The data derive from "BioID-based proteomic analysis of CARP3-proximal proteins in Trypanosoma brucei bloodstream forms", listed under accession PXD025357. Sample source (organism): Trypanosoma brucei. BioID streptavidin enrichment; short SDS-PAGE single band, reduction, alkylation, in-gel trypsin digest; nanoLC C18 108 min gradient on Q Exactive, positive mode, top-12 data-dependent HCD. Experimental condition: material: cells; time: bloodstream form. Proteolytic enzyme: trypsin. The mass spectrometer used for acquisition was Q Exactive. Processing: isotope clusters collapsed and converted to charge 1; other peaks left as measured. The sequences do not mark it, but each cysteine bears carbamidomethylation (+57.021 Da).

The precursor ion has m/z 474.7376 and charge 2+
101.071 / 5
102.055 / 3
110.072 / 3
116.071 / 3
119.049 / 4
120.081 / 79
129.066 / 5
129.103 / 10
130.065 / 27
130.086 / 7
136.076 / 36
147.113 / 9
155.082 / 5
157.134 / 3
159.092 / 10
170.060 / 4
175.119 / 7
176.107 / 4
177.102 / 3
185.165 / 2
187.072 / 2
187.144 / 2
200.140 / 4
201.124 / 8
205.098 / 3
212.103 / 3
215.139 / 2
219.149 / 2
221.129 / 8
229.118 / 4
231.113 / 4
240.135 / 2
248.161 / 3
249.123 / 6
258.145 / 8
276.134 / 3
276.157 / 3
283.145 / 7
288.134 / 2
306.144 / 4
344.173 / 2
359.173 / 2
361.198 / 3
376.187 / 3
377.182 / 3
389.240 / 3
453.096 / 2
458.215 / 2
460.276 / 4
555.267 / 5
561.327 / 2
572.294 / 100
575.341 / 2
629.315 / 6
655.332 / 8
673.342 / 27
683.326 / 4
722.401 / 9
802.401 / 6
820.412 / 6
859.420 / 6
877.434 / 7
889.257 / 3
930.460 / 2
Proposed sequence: AGFTPNWR (0.99)
Modifications: none | Precursor error: -0.7 ppm | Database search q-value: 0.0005 | Source protein: Clathrin heavy chain (Tb10.70.0830, Q38B01) | Residues: 510-517 | Organism: Trypanosoma brucei | Observed mass: 947.461 Da
Peak annotations:
101.071 / 5 "a2"
102.055 / 3 "n/a"
110.072 / 3 "n/a"
116.071 / 3 "n/a"
119.049 / 4 "n/a"
120.081 / 79 "imm F"
129.066 / 5 "b2"
129.103 / 10 "n/a"
130.065 / 27 "n/a"
130.086 / 7 "n/a"
136.076 / 36 "n/a"
147.113 / 9 "n/a"
155.082 / 5 "n/a"
157.134 / 3 "n/a"
159.092 / 10 "imm W"
170.060 / 4 "n/a"
175.119 / 7 "y1"
176.107 / 4 "n/a"
177.102 / 3 "int(GF-CO)"
185.165 / 2 "n/a"
187.072 / 2 "n/a"
187.144 / 2 "n/a"
200.140 / 4 "n/a"
201.124 / 8 "n/a"
205.098 / 3 "int(GF)"
212.103 / 3 "int(PN)"
215.139 / 2 "n/a"
219.149 / 2 "n/a"
221.129 / 8 "int(FT-CO)"
229.118 / 4 "n/a"
231.113 / 4 "int(FT-H2O)"
240.135 / 2 "n/a"
248.161 / 3 "n/a"
249.123 / 6 "int(FT)"
258.145 / 8 "n/a"
276.134 / 3 "b3"
276.157 / 3 "n/a"
283.145 / 7 "n/a"
288.134 / 2 "int(GFT-H2O)"
306.144 / 4 "int(GFT)"
344.173 / 2 "y2-NH3"
359.173 / 2 "b4-H2O"
361.198 / 3 "y2"
376.187 / 3 "n/a"
377.182 / 3 "b4"
389.240 / 3 "n/a"
453.096 / 2 "n/a"
458.215 / 2 "y3-NH3"
460.276 / 4 "n/a"
555.267 / 5 "y4-NH3"
561.327 / 2 "n/a"
572.294 / 100 "y4"
575.341 / 2 "n/a"
629.315 / 6 "n/a"
655.332 / 8 "y5-H2O"
673.342 / 27 "y5"
683.326 / 4 "n/a"
722.401 / 9 "n/a"
802.401 / 6 "y6-H2O"
820.412 / 6 "y6"
859.420 / 6 "y7-H2O"
877.434 / 7 "y7"
889.257 / 3 "n/a"
930.460 / 2 "n/a"